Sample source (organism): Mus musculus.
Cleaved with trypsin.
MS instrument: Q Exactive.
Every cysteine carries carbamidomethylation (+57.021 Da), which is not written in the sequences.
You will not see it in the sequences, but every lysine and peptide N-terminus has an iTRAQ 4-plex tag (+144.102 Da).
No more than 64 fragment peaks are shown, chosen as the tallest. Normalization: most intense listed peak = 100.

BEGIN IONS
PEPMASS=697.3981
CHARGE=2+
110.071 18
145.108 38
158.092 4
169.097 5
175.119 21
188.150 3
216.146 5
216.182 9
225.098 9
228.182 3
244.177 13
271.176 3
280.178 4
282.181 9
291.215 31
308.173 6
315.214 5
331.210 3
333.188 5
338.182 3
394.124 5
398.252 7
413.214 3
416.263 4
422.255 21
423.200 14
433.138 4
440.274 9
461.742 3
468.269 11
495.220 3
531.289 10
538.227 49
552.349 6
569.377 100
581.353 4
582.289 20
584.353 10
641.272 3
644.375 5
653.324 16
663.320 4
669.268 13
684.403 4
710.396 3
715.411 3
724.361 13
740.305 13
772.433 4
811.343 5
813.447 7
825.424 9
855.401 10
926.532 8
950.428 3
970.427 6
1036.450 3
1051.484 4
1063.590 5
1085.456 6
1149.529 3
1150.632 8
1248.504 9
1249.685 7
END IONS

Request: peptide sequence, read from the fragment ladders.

Precursor m/z 697.3981, charge 2+, neutral mass 1392.782 Da.

Here is the y series, read from the C-terminus and starting from water plus a proton (19.018):
y1 175.119: +156.101 = R
y 569.377: +394.258 = unidentified residues
y 684.403: +115.026 = D
y 813.447: +129.044 = E
y 926.532: +113.085 = L/I
y 1063.590: +137.058 = H
y 1150.632: +87.042 = S
From the last y ion to the intact peptide (MH+): 243.16 = V with the terminal +144.10

The b series goes from the N-terminus, and its starting value is a proton (1.007):
b1 244.177: +243.170 = V with the terminal +144.10
b2 331.210: +87.033 = S
b3 468.269: +137.059 = H
b4 581.353: +113.084 = L/I
b5 710.396: +129.043 = E
b6 825.424: +115.028 = D

Result: VSHLED{394.258}R, incomplete where a mass is shown. Any L could be I.

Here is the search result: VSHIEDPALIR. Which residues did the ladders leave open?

PALI accounts for the 394.258 gap (calc. 394.258).
Total: 1392.785 Da calculated, 1392.782 Da from the precursor.

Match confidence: secure
Peak identities: 110.071 -> imm(H), 145.108 -> tag ion, 158.092 -> y1-NH3, 175.119 -> y1, 216.182 -> a1, 244.177 -> b1, 271.176 -> y2-NH3, 282.181 -> int PAL, 331.210 -> b2, 338.182 -> int SHI, 413.214 -> b6²⁺, 440.274 -> a3, 461.742 -> b7²⁺, 468.269 -> b3, 495.220 -> int HIED, 552.349 -> y5-NH3, 569.377 -> y5, 581.353 -> b4, 684.403 -> y6, 710.396 -> b5, 813.447 -> y7, 825.424 -> b6, 926.532 -> y8, 1063.590 -> y9, 1150.632 -> y10